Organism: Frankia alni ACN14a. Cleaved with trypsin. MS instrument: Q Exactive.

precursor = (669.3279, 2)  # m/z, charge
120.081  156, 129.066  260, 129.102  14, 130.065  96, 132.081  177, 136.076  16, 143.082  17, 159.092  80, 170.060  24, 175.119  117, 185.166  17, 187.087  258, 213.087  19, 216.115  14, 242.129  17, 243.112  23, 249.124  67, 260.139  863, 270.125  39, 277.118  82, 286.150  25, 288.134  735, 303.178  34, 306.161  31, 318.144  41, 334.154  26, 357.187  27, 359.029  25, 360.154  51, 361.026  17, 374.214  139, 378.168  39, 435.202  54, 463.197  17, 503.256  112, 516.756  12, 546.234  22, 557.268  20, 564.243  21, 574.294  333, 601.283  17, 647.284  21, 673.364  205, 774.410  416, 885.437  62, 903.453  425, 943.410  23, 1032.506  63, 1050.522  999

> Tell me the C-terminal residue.
Arginine, symbol R.

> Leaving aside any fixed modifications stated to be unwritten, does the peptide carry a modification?
No, none to report.

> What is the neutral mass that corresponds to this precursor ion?
Using (m/z − 1.00728) × 2, the mass is 1336.641 Da.

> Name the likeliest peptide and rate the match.
TWFETVAEAQR
Match confidence: 0.99

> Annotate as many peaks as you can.
immonium F = 120.081 | immonium W = 159.092 | y1 = 175.119 | internal FE-CO = 249.124 | a2 = 260.139 | b2-H2O = 270.125 | internal FE = 277.118 | y2-NH3 = 286.150 | b2 = 288.134 | y2 = 303.178 | internal WF-CO = 306.161 | internal WF = 334.154 | y3-NH3 = 357.187 | internal FET-H2O = 360.154 | y3 = 374.214 | internal FET = 378.168 | b3 = 435.202 | internal WFE = 463.197 | y4 = 503.256 | y9-H2O²⁺ = 516.756 | b4-H2O = 546.234 | y5-NH3 = 557.268 | b4 = 564.243 | y5 = 574.294 | b5-H2O = 647.284 | y6 = 673.364 | y7 = 774.410 | y8-H2O = 885.437 | y8 = 903.453 | y9-H2O = 1032.506 | y9 = 1050.522

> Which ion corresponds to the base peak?
The peak at m/z 1050.522 is assigned to y9, which represents the last 9 residues (FETVAEAQR), charge 1+.

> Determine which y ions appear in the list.
y1, y2, y3, y4, y5, y6, y7, y8 and y9.

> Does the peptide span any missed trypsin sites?
None present.